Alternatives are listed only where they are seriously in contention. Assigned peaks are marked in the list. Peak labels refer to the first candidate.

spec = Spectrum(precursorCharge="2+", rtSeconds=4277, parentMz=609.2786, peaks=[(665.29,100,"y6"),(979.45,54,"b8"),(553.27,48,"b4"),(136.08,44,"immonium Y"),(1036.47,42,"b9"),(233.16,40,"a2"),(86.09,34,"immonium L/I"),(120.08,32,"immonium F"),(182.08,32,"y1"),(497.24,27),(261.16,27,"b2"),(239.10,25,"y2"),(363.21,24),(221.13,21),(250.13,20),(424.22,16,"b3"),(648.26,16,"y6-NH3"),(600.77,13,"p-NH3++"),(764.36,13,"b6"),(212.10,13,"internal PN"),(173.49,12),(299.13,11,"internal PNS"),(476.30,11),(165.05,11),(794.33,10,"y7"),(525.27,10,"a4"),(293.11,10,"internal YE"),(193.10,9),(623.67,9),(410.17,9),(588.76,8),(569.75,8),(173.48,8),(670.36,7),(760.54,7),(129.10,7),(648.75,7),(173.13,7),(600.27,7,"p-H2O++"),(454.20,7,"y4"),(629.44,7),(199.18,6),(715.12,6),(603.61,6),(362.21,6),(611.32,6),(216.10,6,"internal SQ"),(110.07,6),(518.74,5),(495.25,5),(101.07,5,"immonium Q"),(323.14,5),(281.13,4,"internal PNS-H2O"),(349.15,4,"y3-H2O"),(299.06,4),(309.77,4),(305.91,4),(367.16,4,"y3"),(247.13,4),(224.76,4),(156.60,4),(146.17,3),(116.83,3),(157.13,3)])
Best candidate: FLYEPNSQGY
Confidence: very strong
Close rivals: none in contention
Modified residues: none
Theoretical neutral mass: 1216.5401 Da
Error: +2.1 ppm
From protein: SURP and G-patch domain-containing protein 1 (SUGP1, Q8IWZ8)
Position in protein: 297-306
Precursor neutral mass: 1216.543 Da
Order not fixed by the main ion series: F1-L2, P5-N6

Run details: The sample material stems from Homo sapiens. Sample conditions: run type: fraction series; strain: SK-N-MC expressing HLA-A*02:01; material: cells; health: Ewing sarcoma; treatment: untreated; extract: HLA class I peptides (bb7.2 immunoprecipitation); fraction: 9. Take into account that no protease digestion was applied to these peptides. Analysis was carried out on Orbitrap Fusion.